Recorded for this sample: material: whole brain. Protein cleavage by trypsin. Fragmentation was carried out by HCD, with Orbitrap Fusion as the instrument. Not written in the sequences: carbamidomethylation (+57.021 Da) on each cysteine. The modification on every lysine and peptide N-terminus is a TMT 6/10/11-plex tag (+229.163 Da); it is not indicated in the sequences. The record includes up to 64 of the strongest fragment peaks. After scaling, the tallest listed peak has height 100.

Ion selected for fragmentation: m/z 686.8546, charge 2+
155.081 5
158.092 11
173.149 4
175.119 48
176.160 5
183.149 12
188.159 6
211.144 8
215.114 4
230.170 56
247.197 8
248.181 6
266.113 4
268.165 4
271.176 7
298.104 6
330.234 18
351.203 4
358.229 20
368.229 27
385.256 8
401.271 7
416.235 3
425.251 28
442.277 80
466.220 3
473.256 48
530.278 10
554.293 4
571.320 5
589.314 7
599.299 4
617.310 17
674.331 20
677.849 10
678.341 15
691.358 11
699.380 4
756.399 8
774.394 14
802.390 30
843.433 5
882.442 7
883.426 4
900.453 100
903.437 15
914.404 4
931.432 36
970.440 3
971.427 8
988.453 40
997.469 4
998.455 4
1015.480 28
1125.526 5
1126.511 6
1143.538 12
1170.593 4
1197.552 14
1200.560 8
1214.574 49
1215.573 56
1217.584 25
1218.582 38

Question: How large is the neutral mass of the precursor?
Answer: The m/z less the proton mass (1.00728), all multiplied by 2, is 1371.695 Da.

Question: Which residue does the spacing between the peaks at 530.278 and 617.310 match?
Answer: Spacing 87.032 -> serine (S), residue mass 87.032.

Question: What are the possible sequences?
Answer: {"QDGSGQEGPLR": 0.99}

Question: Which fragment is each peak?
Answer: 175.119 is y1 | 385.256 is y3 | 442.277 is y4 | 571.320 is y5 | 699.380 is y6 | 756.399 is y7 | 843.433 is y8 | 900.453 is y9 | 1015.480 is y10 | 358.229 is b1 | 473.256 is b2 | 530.278 is b3 | 617.310 is b4 | 674.331 is b5 | 802.390 is b6 | 931.432 is b7 | 988.453 is b8 | 158.092 is y1-NH3 | 271.176 is y2-NH3 | 368.229 is y3-NH3 | 425.251 is y4-NH3 | 554.293 is y5-NH3 | 882.442 is y9-H2O | 883.426 is y9-NH3 | 997.469 is y10-H2O | 998.455 is y10-NH3 | 599.299 is b4-H2O | 914.404 is b7-NH3 | 970.440 is b8-H2O | 971.427 is b8-NH3 | 330.234 is a1 | 589.314 is a4 | 774.394 is a6 | 903.437 is a7 | 677.849 is precursor-H2O++ | 678.341 is precursor-NH3++ | 155.081 is internal GP | 183.149 is internal PL-CO | 211.144 is internal PL | 268.165 is internal GPL | 230.170 is tag ion

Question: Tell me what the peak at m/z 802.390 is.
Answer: The ion b6 accounts for m/z 802.390: the first 6 residues (QDGSGQ), charge 1+.

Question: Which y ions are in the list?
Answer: y1, y3, y4, y5, y6, y7, y8, y9 and y10.